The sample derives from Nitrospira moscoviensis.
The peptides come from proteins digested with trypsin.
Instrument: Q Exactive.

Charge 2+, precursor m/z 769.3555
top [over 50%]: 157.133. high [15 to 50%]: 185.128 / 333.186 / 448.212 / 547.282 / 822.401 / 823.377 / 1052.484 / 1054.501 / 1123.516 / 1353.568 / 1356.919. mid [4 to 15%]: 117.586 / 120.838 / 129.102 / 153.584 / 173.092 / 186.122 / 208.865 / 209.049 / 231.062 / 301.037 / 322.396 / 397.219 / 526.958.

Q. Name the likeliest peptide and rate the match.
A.
  AIDDATEQFVDASR, 99%

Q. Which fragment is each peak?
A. a2 at 157.133, int. AT at 173.092, b2 at 185.128, y3 at 333.186, y4 at 448.212, y5 at 547.282, y7 at 822.401, y9 at 1052.484, y10 at 1123.516, y12 at 1353.568